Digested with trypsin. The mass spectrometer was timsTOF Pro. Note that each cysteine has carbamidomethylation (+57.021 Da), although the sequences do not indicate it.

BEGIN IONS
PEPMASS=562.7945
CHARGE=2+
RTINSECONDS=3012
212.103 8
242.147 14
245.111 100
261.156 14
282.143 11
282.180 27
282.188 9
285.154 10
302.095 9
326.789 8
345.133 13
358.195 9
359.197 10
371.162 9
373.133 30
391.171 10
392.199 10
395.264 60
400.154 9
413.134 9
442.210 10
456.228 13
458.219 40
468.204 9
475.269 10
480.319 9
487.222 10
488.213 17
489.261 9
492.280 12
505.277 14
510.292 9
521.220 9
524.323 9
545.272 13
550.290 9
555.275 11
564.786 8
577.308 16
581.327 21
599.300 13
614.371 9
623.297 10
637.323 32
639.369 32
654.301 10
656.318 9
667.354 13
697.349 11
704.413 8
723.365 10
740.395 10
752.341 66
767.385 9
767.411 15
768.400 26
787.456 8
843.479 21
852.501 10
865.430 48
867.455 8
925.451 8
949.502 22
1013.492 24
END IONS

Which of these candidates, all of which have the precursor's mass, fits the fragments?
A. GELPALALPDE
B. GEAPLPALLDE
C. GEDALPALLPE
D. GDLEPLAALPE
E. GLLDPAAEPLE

Option C. b and y ions matched in the spectrum: 1 for A, 1 for B, 7 for C, 3 for D and 2 for E.

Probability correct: 99%
Annotated peaks: 245.111: y2; 639.369: y6; 373.133: b4; 654.301: b7; 468.204: b5-H2O; 358.195: y3; 302.095: b3; 767.385: b8